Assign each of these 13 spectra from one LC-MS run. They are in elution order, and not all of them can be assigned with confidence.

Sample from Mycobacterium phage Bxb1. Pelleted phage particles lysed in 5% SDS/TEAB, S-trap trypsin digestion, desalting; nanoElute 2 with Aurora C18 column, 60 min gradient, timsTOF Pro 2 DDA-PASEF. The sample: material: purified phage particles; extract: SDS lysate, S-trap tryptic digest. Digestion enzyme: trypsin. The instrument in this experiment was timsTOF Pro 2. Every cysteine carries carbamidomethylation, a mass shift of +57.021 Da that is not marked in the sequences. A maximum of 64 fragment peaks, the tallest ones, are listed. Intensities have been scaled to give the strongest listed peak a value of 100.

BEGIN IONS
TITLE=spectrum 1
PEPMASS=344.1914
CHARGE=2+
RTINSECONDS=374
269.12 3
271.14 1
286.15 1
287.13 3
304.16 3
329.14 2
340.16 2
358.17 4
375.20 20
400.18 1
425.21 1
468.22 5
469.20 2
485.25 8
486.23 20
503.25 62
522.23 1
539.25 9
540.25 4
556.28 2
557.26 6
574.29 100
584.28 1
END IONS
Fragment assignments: none made
Peptide: no peptide assigned

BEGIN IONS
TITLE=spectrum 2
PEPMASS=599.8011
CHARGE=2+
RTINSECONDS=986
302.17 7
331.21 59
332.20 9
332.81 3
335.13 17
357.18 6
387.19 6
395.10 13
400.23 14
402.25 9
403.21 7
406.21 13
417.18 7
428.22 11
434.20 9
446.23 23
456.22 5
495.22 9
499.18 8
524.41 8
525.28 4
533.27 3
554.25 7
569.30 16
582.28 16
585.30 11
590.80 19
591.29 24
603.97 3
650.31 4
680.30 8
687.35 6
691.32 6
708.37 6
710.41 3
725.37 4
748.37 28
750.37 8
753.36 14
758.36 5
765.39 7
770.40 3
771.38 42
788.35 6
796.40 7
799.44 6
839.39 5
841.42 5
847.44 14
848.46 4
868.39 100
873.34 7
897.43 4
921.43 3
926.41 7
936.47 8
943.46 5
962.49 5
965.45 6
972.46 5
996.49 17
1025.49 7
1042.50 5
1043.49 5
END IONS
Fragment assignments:
| m/z | ion |
|---|---|
| 331.21 | y_3 |
| 335.13 | b_3 |
| 406.21 | a_4 |
| 417.18 | b_4-17 |
| 434.20 | b_4 |
| 446.23 | y_4 |
| 590.80 | parent-18^2 |
| 591.29 | parent-17^2 |
| 725.37 | a_6 |
| 748.37 | y_6-17 |
| 753.36 | b_6 |
| 765.39 | y_6 |
| 847.44 | y_7-17 |
| 868.39 | b_7 |
Peptide: GYNVYRN[Deamidated]GVR
Reliability: 0.50

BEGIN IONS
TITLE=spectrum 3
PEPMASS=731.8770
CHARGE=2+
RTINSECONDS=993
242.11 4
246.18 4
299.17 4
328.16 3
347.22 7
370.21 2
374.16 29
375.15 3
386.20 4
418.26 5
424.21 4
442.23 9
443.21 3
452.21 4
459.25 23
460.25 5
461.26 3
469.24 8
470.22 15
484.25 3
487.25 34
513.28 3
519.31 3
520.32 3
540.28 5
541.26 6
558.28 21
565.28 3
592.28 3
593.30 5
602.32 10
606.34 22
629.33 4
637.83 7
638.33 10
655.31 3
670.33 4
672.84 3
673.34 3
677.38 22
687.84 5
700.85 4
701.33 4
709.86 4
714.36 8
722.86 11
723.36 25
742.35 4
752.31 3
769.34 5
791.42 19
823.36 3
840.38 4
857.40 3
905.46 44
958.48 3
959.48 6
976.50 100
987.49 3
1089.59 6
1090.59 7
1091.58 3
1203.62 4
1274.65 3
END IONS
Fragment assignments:
| m/z | ion |
|---|---|
| 242.11 | b_3-18 |
| 246.18 | y_2 |
| 299.17 | internal ANI |
| 347.22 | y_3 |
| 370.21 | internal ANIA |
| 374.16 | b_4 |
| 386.20 | internal SANI |
| 418.26 | y_4 |
| 459.25 | a_5 |
| 469.24 | b_5-18 |
| 470.22 | b_5-17 |
| 487.25 | b_5 |
| 519.31 | y_5 |
| 540.28 | b_6-18 |
| 541.26 | b_6-17 |
| 558.28 | b_6 |
| 602.32 | y_12^2 |
| 606.34 | y_6 |
| 629.33 | y_13-17^2 |
| 637.83 | y_13^2 |
| 638.33 | y_13^2+i |
| 655.31 | b_7-17 |
| 672.84 | y_14-17^2 |
| 673.34 | y_14-17^2+i |
| 677.38 | y_7 |
| 722.86 | parent-18^2 |
| 723.36 | parent-17^2 |
| 769.34 | b_8-17 |
| 791.42 | y_8 |
| 840.38 | b_9-17 |
| 857.40 | b_9 |
| 905.46 | y_9 |
| 958.48 | y_10-18 |
| 959.48 | y_10-17 |
| 976.50 | y_10 |
| 1089.59 | y_11 |
| 1090.59 | y_11+i |
| 1203.62 | y_12 |
| 1274.65 | y_13 |
Peptide: TSANIANNASTATVK
Reliability: 0.75

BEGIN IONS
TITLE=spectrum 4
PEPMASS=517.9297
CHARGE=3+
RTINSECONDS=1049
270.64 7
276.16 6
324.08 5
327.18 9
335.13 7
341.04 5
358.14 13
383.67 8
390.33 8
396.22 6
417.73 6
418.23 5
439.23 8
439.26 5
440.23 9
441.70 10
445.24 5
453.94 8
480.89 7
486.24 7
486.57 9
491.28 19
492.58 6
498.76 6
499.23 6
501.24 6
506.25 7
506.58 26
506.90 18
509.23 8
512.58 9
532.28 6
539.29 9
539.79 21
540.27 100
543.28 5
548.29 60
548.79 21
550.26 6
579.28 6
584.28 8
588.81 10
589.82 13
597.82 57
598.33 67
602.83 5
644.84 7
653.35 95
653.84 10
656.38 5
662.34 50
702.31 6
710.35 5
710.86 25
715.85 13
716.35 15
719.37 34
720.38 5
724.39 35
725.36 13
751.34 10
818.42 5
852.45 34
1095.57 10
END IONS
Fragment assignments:
| m/z | ion |
|---|---|
| 270.64 | y_4^2 |
| 327.18 | y_5^2 |
| 358.14 | b_3 |
| 439.23 | y_3 |
| 441.70 | b_8-17^2 |
| 539.29 | y_9-18^2 |
| 540.27 | y_4 |
| 548.29 | y_9^2 |
| 588.81 | y_10-18^2 |
| 597.82 | y_10^2 |
| 598.33 | y_10^2+i |
| 662.34 | y_11^2 |
| 710.35 | y_12-18^2 |
| 710.86 | y_12-17^2 |
| 719.37 | y_12^2 |
| 724.39 | y_6 |
| 852.45 | y_7 |
| 1095.57 | y_9 |
Peptide: NNEVN[Deamidated]KQALTYTR
Reliability: 0.98

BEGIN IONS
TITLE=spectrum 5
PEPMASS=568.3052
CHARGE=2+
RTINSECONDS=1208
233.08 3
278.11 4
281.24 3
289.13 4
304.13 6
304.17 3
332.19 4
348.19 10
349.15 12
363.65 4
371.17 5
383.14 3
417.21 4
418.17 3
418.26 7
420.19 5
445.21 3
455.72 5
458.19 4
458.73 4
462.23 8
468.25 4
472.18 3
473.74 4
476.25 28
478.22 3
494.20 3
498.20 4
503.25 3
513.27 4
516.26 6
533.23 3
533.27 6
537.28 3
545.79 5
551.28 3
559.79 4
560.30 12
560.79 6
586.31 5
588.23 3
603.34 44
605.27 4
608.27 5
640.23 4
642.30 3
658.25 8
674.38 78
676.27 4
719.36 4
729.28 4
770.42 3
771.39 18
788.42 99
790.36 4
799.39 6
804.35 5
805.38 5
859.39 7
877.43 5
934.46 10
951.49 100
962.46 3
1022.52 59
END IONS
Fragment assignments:
| m/z | ion |
|---|---|
| 278.11 | internal YN |
| 348.19 | b_3 |
| 349.15 | internal AYN |
| 418.26 | y_4 |
| 420.19 | internal AYNA |
| 445.21 | b_4-17 |
| 462.23 | b_4 |
| 476.25 | y_9^2 |
| 503.25 | y_10-17^2 |
| 533.27 | b_5 |
| 559.79 | parent-17^2 |
| 586.31 | y_6-17 |
| 603.34 | y_6 |
| 674.38 | y_7 |
| 770.42 | y_8-18 |
| 771.39 | y_8-17 |
| 788.42 | y_8 |
| 805.38 | b_8 |
| 859.39 | b_9-17 |
| 934.46 | y_9-17 |
| 951.49 | y_9 |
| 1022.52 | y_10 |
Peptide: IAYNANASAIK
Reliability: 0.99

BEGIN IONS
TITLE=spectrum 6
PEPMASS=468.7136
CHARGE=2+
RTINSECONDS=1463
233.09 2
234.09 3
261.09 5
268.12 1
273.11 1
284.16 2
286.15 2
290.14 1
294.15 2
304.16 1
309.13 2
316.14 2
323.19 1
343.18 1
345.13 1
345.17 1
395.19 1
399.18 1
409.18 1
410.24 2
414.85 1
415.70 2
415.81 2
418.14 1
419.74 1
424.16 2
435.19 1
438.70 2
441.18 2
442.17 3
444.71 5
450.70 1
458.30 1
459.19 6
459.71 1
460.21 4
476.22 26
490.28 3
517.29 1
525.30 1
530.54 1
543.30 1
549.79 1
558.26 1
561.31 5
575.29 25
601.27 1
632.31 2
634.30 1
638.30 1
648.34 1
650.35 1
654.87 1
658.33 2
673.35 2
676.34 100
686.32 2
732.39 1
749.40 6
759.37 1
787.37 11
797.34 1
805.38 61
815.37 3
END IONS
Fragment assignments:
| m/z | ion |
|---|---|
| 233.09 | a_2 |
| 261.09 | b_2 |
| 273.11 | y_2-17 |
| 290.14 | y_2 |
| 459.19 | y_3-17 |
| 459.71 | parent-18^2 |
| 476.22 | y_3 |
| 543.30 | internal TVWR |
| 558.26 | y_4-17 |
| 575.29 | y_4 |
| 658.33 | y_5-18 |
| 676.34 | y_5 |
| 787.37 | y_6-18 |
| 805.38 | y_6 |
Peptide: METVWRD
Reliability: 0.99

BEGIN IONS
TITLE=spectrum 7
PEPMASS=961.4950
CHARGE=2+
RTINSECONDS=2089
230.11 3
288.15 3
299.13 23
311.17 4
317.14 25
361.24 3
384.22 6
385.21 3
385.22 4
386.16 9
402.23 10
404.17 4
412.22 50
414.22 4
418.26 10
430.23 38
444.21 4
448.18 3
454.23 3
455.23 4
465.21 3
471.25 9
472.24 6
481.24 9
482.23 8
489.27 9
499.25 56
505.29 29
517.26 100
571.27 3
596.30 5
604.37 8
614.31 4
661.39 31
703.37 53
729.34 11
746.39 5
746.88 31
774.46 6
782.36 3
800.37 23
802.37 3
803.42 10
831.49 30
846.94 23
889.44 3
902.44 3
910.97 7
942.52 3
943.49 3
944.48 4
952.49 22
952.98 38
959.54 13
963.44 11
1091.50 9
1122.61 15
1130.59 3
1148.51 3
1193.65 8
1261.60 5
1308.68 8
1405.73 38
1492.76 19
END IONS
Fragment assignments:
| m/z | ion |
|---|---|
| 230.11 | b_2 |
| 288.15 | internal SIS |
| 299.13 | b_3-18 |
| 317.14 | b_3 |
| 361.24 | y_3 |
| 385.21 | internal SISP |
| 402.23 | a_4 |
| 412.22 | b_4-18 |
| 418.26 | y_4 |
| 430.23 | b_4 |
| 489.27 | a_5 |
| 499.25 | b_5-18 |
| 505.29 | y_5 |
| 517.26 | b_5 |
| 596.30 | b_6-18 |
| 604.37 | y_6 |
| 614.31 | b_6 |
| 661.39 | y_7 |
| 703.37 | y_14^2 |
| 729.34 | b_7 |
| 746.88 | y_15^2 |
| 774.46 | y_8 |
| 782.36 | b_8-18 |
| 800.37 | b_8 |
| 803.42 | y_16^2 |
| 831.49 | y_9 |
| 846.94 | y_17^2 |
| 902.44 | y_18-17^2 |
| 910.97 | y_18^2 |
| 942.52 | y_10-17 |
| 952.49 | parent-18^2 |
| 952.98 | parent-17^2 |
| 959.54 | y_10 |
| 963.44 | b_9 |
| 1091.50 | b_10 |
| 1122.61 | y_11 |
| 1148.51 | b_11 |
| 1193.65 | y_12 |
| 1261.60 | b_12 |
| 1308.68 | y_13 |
| 1405.73 | y_14 |
| 1492.76 | y_15 |
Peptide: TQSISPN[Deamidated]AYQGLGVSGLTK
Reliability: 0.99

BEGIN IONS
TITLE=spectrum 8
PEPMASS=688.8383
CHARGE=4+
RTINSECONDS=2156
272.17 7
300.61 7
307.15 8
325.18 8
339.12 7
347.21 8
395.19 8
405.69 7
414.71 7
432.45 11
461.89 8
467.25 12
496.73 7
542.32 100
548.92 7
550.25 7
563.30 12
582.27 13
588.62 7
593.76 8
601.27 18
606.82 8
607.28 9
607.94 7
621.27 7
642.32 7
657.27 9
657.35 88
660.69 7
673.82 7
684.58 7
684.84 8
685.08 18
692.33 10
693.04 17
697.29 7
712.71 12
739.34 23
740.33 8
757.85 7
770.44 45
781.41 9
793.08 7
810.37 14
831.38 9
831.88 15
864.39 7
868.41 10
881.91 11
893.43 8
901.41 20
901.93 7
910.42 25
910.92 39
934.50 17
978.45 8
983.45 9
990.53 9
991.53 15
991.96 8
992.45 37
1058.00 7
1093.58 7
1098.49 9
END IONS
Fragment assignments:
| m/z | ion |
|---|---|
| 325.18 | internal PVQ |
| 405.69 | b_8^2 |
| 461.89 | b_13^3 |
| 467.25 | y_8^2 |
| 542.32 | y_5 |
| 607.28 | b_17^3 |
| 657.35 | y_6 |
| 684.58 | parent-17^4 |
| 692.33 | b_13^2 |
| 739.34 | b_7 |
| 757.85 | b_14^2 |
| 770.44 | y_7 |
| 781.41 | y_21^3 |
| 810.37 | b_8 |
| 831.38 | b_15^2 |
| 831.88 | b_15^2+i |
| 881.91 | b_16^2 |
| 901.41 | b_17-18^2 |
| 910.42 | b_17^2 |
| 910.92 | b_17^2+i |
| 983.45 | b_18-17^2 |
| 990.53 | y_9 |
| 991.96 | b_18^2 |
Peptide: SADHSQIAQTKDTMFTGYLDPVQAK
Reliability: 0.90

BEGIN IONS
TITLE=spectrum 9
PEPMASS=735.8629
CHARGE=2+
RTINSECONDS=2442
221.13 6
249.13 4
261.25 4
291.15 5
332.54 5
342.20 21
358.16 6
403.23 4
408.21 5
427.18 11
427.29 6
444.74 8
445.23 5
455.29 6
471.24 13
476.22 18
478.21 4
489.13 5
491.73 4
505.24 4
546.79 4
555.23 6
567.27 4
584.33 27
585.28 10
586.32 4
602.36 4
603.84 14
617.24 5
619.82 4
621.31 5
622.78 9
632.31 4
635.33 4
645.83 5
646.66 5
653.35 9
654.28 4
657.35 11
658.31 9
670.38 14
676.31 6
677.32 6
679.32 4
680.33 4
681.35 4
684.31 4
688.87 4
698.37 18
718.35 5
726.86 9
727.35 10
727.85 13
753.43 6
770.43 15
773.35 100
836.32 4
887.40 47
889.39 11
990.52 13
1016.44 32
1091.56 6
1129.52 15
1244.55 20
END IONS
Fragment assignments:
| m/z | ion |
|---|---|
| 619.82 | y_11^2 |
| 657.35 | y_6 |
| 726.86 | parent-18^2 |
| 727.35 | parent-17^2 |
| 727.85 | parent-17^2+i |
| 770.43 | y_7 |
| 990.52 | y_9 |
| 1091.56 | y_10 |
Peptide: TMFTGYLDPVQAK
Reliability: 0.85

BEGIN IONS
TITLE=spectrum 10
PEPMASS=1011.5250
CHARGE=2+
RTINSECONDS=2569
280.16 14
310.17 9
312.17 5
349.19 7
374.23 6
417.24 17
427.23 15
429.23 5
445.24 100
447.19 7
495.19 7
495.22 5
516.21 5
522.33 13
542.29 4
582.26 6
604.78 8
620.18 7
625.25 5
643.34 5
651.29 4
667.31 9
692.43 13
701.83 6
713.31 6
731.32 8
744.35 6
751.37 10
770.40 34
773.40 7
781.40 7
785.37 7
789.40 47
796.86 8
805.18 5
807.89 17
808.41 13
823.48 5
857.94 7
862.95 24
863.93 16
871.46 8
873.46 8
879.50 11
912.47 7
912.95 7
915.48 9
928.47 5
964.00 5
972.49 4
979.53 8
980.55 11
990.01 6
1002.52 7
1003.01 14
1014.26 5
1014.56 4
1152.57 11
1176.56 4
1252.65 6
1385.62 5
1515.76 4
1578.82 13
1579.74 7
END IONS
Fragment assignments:
| m/z | ion |
|---|---|
| 280.16 | b_3-18 |
| 310.17 | y_2 |
| 427.23 | b_4-18 |
| 445.24 | b_4 |
| 522.33 | y_4 |
| 542.29 | b_5 |
| 692.43 | y_6 |
| 770.40 | b_7 |
| 789.40 | y_15^2 |
| 862.95 | y_16^2 |
| 871.46 | b_8 |
| 912.47 | y_17^2 |
| 928.47 | b_9 |
| 979.53 | y_9 |
| 1002.52 | parent-18^2 |
| 1003.01 | parent-17^2 |
| 1252.65 | y_12 |
Peptide: PTVFPEVTGDTGEAVIVYK
Reliability: 0.99

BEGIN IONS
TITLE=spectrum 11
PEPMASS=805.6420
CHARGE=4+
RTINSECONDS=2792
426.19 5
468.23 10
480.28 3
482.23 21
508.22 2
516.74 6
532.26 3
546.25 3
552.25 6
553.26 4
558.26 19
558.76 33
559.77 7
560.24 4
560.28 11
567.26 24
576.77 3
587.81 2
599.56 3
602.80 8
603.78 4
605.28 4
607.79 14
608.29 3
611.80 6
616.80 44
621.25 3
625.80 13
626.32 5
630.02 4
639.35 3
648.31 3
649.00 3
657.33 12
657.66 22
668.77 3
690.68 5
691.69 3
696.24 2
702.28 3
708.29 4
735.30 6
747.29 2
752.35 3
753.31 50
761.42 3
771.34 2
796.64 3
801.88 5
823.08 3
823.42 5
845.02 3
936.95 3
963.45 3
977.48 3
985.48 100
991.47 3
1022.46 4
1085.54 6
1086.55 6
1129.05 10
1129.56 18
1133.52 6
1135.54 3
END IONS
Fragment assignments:
| m/z | ion |
|---|---|
| 482.23 | b_9^2 |
| 516.74 | b_10-18^2 |
| 552.25 | b_5 |
| 558.26 | y_15^3 |
| 567.26 | b_11-18^2 |
| 576.77 | y_9^2 |
| 605.28 | y_5 |
| 616.80 | b_12-18^2 |
| 621.25 | b_6-18 |
| 625.80 | b_12^2 |
| 657.33 | y_18^3 |
| 657.66 | y_18^3+i |
| 735.30 | b_7-18 |
| 753.31 | b_7 |
| 823.08 | y_23^3 |
| 936.95 | y_17^2 |
| 963.45 | b_9 |
| 985.48 | y_18^2 |
| 1085.54 | y_20^2 |
| 1129.05 | y_21^2 |
| 1129.56 | y_21^2+i |
| 1133.52 | b_11-18 |
Peptide: GHEDLSNPISTVPSLAGVHVGTW[Dioxidation]VEDIDSR
Reliability: 0.35

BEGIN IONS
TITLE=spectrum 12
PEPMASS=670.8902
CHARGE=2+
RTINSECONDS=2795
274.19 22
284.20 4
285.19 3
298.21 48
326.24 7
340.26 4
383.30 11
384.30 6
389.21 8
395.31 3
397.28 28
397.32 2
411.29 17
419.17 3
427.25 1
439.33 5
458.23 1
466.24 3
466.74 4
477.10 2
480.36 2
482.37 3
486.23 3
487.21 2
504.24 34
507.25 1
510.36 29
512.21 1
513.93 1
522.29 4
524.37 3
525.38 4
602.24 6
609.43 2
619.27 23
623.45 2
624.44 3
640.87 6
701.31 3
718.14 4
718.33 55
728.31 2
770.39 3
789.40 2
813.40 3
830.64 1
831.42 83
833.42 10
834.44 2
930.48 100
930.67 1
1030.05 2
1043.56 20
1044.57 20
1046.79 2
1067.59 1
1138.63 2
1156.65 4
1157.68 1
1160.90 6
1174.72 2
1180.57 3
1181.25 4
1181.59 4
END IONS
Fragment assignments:
| m/z | ion |
|---|---|
| 274.19 | y_2 |
| 298.21 | b_3 |
| 326.24 | internal LIV |
| 340.26 | internal LLI |
| 383.30 | a_4 |
| 389.21 | y_3 |
| 411.29 | b_4 |
| 427.25 | internal VIVD |
| 439.33 | internal LLIV |
| 482.37 | a_5 |
| 486.23 | y_4-18 |
| 487.21 | y_4-17 |
| 504.24 | y_4 |
| 510.36 | b_5 |
| 522.29 | y_9^2 |
| 602.24 | y_5-17 |
| 619.27 | y_5 |
| 623.45 | b_6 |
| 701.31 | y_6-17 |
| 718.33 | y_6 |
| 813.40 | y_7-18 |
| 831.42 | y_7 |
| 930.48 | y_8 |
| 1043.56 | y_9 |
| 1044.57 | y_9+i |
| 1067.59 | b_10 |
| 1138.63 | y_10-18 |
| 1156.65 | y_10 |
Peptide: ALLIVIVDN[Deamidated]DVR
Reliability: 0.99

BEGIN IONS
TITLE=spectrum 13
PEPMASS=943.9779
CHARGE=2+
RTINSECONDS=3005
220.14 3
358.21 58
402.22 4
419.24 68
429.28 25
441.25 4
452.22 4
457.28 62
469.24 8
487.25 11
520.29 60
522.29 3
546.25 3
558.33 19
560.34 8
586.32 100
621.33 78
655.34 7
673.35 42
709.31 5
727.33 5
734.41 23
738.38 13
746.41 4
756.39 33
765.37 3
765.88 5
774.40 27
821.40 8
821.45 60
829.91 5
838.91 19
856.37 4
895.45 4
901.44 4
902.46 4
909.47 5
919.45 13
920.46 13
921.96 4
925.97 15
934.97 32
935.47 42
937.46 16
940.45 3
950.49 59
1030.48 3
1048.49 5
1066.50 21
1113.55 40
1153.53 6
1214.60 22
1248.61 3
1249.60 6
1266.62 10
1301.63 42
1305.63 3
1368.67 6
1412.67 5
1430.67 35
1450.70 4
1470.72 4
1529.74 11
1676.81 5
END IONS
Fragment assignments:
| m/z | ion |
|---|---|
| 358.21 | b_3 |
| 419.24 | y_3 |
| 429.28 | a_4 |
| 457.28 | b_4 |
| 520.29 | y_4 |
| 558.33 | a_5 |
| 586.32 | b_5 |
| 621.33 | y_5 |
| 655.34 | b_6-18 |
| 673.35 | b_6 |
| 734.41 | y_6 |
| 756.39 | b_7-18 |
| 765.37 | y_13^2 |
| 774.40 | b_7 |
| 821.45 | y_7 |
| 829.91 | y_14-18^2 |
| 838.91 | y_14^2 |
| 895.45 | y_15^2 |
| 909.47 | a_8 |
| 919.45 | b_8-18 |
| 920.46 | b_8-18+i |
| 934.97 | parent-18^2 |
| 935.47 | parent-17^2 |
| 937.46 | b_8 |
| 950.49 | y_8 |
| 1048.49 | b_9-18 |
| 1066.50 | b_9 |
| 1113.55 | y_9 |
| 1153.53 | b_10 |
| 1214.60 | y_10 |
| 1248.61 | b_11-18 |
| 1266.62 | b_11 |
| 1301.63 | y_11 |
| 1412.67 | y_12-18 |
| 1430.67 | y_12 |
| 1450.70 | b_13-18 |
| 1529.74 | y_13 |
| 1676.81 | y_14 |
Peptide: PLFVESTYESLTTPFR
Reliability: 0.99